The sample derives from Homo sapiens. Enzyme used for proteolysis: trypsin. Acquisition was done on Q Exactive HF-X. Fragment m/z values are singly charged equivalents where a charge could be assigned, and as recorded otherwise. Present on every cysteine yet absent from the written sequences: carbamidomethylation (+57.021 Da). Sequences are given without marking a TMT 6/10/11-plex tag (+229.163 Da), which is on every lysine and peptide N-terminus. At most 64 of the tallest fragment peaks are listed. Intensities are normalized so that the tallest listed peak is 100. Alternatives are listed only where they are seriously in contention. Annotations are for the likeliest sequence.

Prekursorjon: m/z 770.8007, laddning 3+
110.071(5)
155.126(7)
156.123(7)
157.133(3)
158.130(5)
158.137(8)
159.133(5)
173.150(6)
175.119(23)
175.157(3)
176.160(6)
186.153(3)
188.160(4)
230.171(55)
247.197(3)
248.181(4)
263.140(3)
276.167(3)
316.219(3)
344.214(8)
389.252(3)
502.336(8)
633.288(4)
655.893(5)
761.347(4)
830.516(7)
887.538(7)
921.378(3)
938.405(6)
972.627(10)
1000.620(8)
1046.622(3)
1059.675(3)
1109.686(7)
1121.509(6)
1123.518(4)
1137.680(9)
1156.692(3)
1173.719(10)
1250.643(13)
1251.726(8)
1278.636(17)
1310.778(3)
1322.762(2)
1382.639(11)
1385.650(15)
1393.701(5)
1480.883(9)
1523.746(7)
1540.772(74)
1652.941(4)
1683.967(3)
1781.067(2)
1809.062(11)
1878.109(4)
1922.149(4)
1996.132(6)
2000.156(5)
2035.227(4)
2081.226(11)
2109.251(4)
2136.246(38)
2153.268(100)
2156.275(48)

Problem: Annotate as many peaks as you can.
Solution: 110.07 H immonium, 175.12 y1, 230.17 tag ion, 276.17 y2, 316.22 a1, 344.21 b1, 389.25 y3, 502.34 y4, 655.89 y9^2, 830.52 b3, 887.54 b4, 972.63 a5, 1000.62 b5, 1059.68 y7, 1109.69 a6, 1137.68 b6, 1156.69 y8-NH3, 1173.72 y8, 1251.73 b7, 1310.78 y9, 1322.76 b8, 1480.88 y11, 1781.07 a10, 1809.06 b10, 1922.15 b11, 2035.23 b12

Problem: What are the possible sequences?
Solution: {"NKEGLHNAKEILTR": "99%"}

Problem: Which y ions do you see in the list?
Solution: y1, y2, y3, y4, y7, y8, y9 and y11.

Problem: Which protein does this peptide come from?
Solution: Hexokinase-1 (HK1, P19367), residues 345 to 358.